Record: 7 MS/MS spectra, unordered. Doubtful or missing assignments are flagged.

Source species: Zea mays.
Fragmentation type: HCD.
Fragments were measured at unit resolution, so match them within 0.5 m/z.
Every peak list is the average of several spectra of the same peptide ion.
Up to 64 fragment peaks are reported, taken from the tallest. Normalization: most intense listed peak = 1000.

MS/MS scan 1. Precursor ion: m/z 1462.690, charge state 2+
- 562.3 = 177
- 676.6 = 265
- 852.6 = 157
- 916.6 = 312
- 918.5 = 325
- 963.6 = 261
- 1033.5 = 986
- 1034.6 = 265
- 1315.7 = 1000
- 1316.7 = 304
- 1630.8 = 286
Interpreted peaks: y13 (1315.7); y9 (918.5); y18++ (916.6); y13 isotope (1316.7); y16 (1630.8); b9-NH3 (963.6); b5 (562.3)
Shortlist:
1. AM(ox)SQQTM(ox)GILSNSEVIAVNQDSQGAQGK (confidence 60%)

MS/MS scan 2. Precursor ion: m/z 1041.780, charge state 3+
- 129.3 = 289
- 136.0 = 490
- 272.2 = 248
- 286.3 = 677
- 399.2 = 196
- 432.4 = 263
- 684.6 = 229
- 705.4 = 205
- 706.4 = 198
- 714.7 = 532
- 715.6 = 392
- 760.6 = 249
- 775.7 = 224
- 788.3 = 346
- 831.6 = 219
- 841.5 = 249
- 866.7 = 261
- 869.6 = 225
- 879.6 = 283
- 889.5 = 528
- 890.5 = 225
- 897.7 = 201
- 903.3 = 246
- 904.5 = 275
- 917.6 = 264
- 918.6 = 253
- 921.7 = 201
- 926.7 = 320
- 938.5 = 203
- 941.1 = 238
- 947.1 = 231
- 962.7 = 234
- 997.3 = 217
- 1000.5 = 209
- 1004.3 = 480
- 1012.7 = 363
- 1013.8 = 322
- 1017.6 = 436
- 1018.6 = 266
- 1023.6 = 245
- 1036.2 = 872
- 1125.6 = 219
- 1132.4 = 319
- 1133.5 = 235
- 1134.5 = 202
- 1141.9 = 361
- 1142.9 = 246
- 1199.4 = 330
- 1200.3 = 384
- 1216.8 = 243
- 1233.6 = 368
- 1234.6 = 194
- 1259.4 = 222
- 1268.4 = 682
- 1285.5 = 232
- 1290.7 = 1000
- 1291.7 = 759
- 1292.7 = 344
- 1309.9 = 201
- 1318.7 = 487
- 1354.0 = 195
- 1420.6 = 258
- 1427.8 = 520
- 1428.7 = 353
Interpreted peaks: y11 (1290.7); precursor-H2O+++ (1036.2); y11 isotope (1291.7); y21++ (1268.4); b3 (286.3); y12++ (714.7); y12 (1427.8); Y immonium (136.0); y22++ (1318.7); y8 (1017.6); y10 (1233.6); y17++ (1012.7); y19++ (1141.9); y12 isotope (1428.7); y13++ (788.3); y20++ (1199.4); y15++ (926.7); y9 (1132.4); y22+++ (879.6); y8 isotope (1018.6); b16++ (917.6); y3 (432.4); b8 (841.5); y2 (272.2); y23+++ (903.3); y9 isotope (1133.5); y16++ (962.7); y24+++ (947.1); y14++ (869.6); b14++ (775.7); y8-NH3 (1000.5); b4-H2O (399.2); y23++ (1354.0); y10 isotope (1234.6)
Shortlist:
1. DGLMATHDEETAN(deam)YFHGTDVNC(cam)VLC(cam)PR (confidence 95%)
Calculated monoisotopic mass: 3122.3168 Da

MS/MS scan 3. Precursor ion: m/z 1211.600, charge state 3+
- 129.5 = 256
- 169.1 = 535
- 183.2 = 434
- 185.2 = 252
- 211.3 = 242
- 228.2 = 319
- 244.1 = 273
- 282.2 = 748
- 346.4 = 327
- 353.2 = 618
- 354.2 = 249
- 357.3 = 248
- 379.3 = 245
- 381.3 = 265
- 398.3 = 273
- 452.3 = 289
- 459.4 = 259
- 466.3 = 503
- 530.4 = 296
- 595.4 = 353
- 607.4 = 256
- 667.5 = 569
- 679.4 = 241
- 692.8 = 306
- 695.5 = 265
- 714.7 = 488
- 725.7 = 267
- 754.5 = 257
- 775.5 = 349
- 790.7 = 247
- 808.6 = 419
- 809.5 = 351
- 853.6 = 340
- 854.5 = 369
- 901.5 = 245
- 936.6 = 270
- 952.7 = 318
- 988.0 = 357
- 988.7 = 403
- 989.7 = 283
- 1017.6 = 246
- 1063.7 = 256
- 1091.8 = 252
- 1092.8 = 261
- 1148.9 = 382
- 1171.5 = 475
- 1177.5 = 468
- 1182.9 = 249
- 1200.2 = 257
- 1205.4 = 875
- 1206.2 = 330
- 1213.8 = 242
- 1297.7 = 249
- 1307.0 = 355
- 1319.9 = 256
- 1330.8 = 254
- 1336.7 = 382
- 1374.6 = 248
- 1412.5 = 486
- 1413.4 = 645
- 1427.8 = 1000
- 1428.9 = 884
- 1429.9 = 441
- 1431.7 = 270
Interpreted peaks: b3 (282.2); y26++ (1413.4); b4 (353.2); y7 (667.5); b2 (169.1); b9 (808.6); y24++ (1307.0); y9 (853.6); y4 (346.4); y10 (952.7); y6 (530.4); b5 (452.3); y14++ (725.7); b8 (695.5); b21++ (1092.8); y5 (459.4)
Shortlist:
1. APIAVGDALPDGQ(deam)LGWFDEN(deam)DQLQQVSVHALAAGK (confidence 15%)
2. APIAVGDALPDGQ(deam)LGWFDENDQ(deam)LQQVSVHALAAGK (confidence 15%)
3. APIAVGDALPDGQ(deam)LGWFDENDQLQ(deam)QVSVHALAAGK (confidence 15%)
4. APIAVGDALPDGQ(deam)LGWFDENDQLQQ(deam)VSVHALAAGK (confidence 10%)
These differ only in where the modification sits.

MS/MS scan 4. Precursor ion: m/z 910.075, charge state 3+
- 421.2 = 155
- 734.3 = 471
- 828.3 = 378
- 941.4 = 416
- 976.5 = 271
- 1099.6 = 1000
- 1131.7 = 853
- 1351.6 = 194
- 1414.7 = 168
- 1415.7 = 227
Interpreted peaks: y20++ (1131.7); b8 (734.3); y7 (941.4); y6 (828.3); y3 (421.2)
Shortlist:
1. ANSGHPGLPMGC(cam)APM(ox)GHVLYDEVM(ox)R (confidence 35%)
2. ANSGHPGLPM(ox)GC(cam)APMGHVLYDEVM(ox)R (confidence 25%)
These differ only in where the modification sits.

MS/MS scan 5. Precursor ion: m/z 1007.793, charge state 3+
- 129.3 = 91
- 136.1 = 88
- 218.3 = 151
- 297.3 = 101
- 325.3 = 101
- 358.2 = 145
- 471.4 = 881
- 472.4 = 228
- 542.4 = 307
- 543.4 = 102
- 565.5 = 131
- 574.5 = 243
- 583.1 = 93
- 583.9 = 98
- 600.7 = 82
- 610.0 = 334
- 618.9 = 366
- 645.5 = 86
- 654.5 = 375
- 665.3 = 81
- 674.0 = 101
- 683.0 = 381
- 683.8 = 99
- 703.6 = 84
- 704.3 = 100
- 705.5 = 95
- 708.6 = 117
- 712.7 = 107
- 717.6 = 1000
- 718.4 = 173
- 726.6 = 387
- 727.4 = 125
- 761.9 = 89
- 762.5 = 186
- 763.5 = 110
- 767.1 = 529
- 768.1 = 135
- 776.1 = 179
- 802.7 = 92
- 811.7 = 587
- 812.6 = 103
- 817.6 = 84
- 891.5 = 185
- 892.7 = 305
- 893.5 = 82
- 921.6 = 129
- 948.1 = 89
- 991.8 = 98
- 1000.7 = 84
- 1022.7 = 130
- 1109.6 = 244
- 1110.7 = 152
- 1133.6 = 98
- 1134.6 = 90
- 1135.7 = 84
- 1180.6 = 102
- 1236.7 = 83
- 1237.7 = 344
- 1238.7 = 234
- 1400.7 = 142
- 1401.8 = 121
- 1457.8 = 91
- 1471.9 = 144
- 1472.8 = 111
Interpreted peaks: b16-H2O++ (717.6); y5 (471.4); b18++ (811.7); b17-H2O++ (767.1); b16++ (726.6); b15++ (683.0); b14++ or b7 (654.5); b13++ (618.9); y13 (1237.7); y6 (542.4); b9 or b19++ (892.7); y11 (1109.6); y13 isotope (1238.7); y5 isotope (472.4); y8 (762.5); y9 (891.5); b17++ (776.1); y11 isotope (1110.7); y2 (218.3); y15 (1471.9); y14 (1400.7); y10 (1022.7); b20++ (921.6); y14 isotope (1401.8); y15 isotope (1472.8); y12 (1180.6); y6 isotope (543.4); y7 (705.5); b21-H2O++ (948.1); Y immonium (136.1); b22++ (1000.7); b13 (1236.7)
Shortlist:
1. DADGHGTHTATTAAGSVAYGASMEGYAPGVAK (confidence 99%)
Calculated monoisotopic mass: 3020.3570 Da

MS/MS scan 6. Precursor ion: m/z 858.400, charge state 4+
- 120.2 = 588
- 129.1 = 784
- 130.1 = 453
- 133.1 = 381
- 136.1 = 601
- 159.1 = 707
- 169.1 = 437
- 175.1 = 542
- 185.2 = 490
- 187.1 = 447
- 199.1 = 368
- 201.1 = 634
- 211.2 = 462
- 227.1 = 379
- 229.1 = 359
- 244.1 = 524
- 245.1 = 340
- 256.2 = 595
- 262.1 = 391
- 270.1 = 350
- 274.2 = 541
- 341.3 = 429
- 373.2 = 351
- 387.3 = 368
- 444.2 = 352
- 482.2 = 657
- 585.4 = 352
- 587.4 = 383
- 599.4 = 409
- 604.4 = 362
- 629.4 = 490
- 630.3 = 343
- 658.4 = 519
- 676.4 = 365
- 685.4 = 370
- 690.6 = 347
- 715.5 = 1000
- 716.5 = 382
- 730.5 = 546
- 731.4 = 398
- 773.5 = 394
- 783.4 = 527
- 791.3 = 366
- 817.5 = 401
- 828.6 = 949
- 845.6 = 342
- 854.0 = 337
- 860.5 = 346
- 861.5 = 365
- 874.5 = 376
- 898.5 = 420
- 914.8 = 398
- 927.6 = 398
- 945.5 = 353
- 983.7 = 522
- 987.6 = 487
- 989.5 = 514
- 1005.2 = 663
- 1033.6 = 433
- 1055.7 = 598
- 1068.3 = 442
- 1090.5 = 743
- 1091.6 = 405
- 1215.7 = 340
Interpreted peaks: y9 (1090.5); y4 (482.2); Y immonium (136.1); b3 (256.2); F immonium (120.2); y6 (730.5); y1 (175.1); b8 (783.4); y8 (989.5); y5 (629.4); y9 isotope (1091.6); y2 (262.1); y7 (861.5); precursor-H2O++++ (854.0)
Shortlist:
1. AALVADEIAEQAEFFSFGTN(deam)DLTQMTFGYSR (confidence 45%)
2. AALVADEIAEQ(deam)AEFFSFGTNDLTQMTFGYSR (confidence 35%)
These differ only in where the modification sits.

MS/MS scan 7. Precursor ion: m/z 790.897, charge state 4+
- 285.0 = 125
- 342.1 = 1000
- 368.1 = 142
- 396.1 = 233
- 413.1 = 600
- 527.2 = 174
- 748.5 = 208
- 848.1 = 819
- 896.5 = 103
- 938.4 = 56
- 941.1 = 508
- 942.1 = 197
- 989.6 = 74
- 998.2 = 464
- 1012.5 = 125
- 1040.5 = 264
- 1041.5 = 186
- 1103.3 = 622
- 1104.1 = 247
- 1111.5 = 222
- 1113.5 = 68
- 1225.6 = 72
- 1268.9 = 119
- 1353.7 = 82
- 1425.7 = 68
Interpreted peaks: b4 (342.1); y17++ (848.1); y21++ (1103.3); b5 (413.1); y18++ (941.1); y19++ (998.2); y9 (1040.5); b5-NH3 (396.1); y10 (1111.5); y14++ (748.5); y9 isotope (1041.5); b11++ (527.2); b3 (285.0); y24++ (1268.9); y7 (896.5); y12 (1353.7); b10-H2O (938.4)
Shortlist:
1. (ac)-AGNGAIVESDPLNWGAAAAELAGSHLDEVKR (confidence 90%)
Calculated monoisotopic mass: 3159.5585 Da